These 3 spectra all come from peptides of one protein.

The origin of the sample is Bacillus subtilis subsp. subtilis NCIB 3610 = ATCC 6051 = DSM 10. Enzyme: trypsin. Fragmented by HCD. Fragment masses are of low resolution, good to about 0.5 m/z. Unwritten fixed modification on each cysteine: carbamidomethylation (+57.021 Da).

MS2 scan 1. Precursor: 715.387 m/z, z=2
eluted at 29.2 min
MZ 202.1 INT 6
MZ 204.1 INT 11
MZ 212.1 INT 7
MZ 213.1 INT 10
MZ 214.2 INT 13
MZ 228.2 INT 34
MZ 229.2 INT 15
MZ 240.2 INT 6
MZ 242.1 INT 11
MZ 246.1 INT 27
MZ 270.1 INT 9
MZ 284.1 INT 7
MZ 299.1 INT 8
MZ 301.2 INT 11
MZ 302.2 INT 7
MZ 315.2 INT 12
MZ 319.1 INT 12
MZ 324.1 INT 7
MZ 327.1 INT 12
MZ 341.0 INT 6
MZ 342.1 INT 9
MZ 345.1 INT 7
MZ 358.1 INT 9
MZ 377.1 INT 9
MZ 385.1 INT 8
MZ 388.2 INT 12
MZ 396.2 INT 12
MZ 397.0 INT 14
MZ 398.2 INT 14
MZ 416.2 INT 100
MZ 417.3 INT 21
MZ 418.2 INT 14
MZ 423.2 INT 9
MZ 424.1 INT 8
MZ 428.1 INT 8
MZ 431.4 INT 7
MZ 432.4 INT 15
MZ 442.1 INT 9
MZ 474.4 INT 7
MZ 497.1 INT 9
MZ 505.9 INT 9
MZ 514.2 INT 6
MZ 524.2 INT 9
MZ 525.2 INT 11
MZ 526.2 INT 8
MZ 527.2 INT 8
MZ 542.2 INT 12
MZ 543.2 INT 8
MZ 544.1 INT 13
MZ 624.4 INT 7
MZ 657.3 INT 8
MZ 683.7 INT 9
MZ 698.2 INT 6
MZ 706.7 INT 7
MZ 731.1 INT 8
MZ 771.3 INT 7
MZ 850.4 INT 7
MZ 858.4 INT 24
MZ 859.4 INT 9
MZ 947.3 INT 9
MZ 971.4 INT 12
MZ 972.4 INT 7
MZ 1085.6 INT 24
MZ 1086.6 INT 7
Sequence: SASVNLSNLKPGDK (very high)
Peaks accounted for:
  319.1 y3
  416.2 y4
  657.3 y6
  858.4 y8
  971.4 y9
  1085.6 y10
  246.1 b3
  345.1 b4
  301.2 y3-H2O
  228.2 b3-H2O
  327.1 b4-H2O
  442.1 b5-NH3
  544.1 y5 or a6
  417.3 y4 iso1
  859.4 y8 iso1
  972.4 y9 iso1
  1086.6 y10 iso1

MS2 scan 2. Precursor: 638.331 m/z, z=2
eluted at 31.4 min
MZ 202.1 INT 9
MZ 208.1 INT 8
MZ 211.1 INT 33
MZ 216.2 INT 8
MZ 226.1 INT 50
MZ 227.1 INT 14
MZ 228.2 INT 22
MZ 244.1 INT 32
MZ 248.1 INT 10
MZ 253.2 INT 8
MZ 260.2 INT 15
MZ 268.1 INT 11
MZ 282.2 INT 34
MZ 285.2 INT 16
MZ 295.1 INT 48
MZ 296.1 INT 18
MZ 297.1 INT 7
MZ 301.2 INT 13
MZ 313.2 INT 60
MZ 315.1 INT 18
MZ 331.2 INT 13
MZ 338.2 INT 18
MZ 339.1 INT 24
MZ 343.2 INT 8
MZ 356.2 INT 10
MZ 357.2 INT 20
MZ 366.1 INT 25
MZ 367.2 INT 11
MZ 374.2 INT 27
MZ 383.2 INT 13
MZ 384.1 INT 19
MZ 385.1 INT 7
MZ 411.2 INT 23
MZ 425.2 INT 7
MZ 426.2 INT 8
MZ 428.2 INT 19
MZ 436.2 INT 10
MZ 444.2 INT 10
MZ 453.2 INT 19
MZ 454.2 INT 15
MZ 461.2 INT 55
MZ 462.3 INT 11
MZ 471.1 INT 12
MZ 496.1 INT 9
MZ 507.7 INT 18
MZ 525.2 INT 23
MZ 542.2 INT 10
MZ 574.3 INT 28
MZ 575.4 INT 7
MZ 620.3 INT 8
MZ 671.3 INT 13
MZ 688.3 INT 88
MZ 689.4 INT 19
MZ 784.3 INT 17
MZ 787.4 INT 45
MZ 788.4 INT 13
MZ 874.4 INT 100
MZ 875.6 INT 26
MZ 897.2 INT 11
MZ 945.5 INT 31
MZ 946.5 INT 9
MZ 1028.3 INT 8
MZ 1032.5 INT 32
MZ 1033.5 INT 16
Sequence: ENSASVNLSNLK (very high)
Peaks accounted for:
  260.2 y2
  374.2 y3
  461.2 y4
  574.3 y5
  688.3 y6
  787.4 y7
  874.4 y8
  945.5 y9
  1032.5 y10
  244.1 b2
  331.2 b3
  356.2 y3-H2O
  357.2 y3-NH3
  444.2 y4-NH3
  671.3 y6-NH3
  226.1 b2-H2O
  384.1 b4-H2O
  471.1 b5-H2O
  462.3 y4 iso1
  575.4 y5 iso1
  689.4 y6 iso1
  788.4 y7 iso1
  875.6 y8 iso1
  946.5 y9 iso1
  1033.5 y10 iso1

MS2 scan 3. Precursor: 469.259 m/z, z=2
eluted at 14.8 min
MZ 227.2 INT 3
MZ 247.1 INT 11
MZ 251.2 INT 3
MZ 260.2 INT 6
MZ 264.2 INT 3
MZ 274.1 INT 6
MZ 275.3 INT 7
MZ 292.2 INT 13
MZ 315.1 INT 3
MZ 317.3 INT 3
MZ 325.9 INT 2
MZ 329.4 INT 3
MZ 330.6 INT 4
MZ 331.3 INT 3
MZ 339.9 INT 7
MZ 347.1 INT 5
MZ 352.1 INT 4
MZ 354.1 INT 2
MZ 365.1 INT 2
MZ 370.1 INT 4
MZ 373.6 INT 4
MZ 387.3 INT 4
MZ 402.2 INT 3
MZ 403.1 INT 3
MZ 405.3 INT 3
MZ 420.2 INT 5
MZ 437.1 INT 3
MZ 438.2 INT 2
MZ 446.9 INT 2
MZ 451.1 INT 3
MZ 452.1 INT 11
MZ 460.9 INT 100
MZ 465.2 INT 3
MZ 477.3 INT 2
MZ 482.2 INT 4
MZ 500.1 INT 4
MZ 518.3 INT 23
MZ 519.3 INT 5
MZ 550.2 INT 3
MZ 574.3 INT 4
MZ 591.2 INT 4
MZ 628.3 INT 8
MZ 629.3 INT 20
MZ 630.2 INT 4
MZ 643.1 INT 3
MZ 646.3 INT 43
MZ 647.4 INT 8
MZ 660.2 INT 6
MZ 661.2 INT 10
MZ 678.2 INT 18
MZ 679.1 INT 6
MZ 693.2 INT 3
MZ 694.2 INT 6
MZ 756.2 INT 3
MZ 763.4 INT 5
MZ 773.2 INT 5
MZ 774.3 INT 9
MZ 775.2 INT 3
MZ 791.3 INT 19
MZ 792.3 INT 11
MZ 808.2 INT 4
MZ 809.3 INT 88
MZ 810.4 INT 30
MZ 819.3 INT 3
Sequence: KYQGNSIK (very high)
Peaks accounted for:
  260.2 y2
  347.1 y3
  518.3 y5
  646.3 y6
  809.3 y7
  292.2 b2
  420.2 b3
  477.3 b4
  591.2 b5
  678.2 b6
  791.3 b7
  628.3 y6-H2O
  629.3 y6-NH3
  274.1 b2-H2O
  402.2 b3-H2O
  403.1 b3-NH3
  574.3 b5-NH3
  660.2 b6-H2O
  661.2 b6-NH3
  774.3 b7-NH3
  264.2 a2
  519.3 y5 iso1
  630.2 y6-NH3 iso1
  647.4 y6 iso1
  679.1 b6 iso1
  775.2 b7-NH3 iso1
  792.3 b7 iso1
  810.4 y7 iso1

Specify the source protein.
Major biofilm matrix component (tasA, P54507).

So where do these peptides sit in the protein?
ENSASVNLSNLK (50-61), SASVNLSNLKPGDK (52-65), KYQGNSIK (216-223).

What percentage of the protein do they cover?
The protein has 261 residues and they cover 24 of them (9%).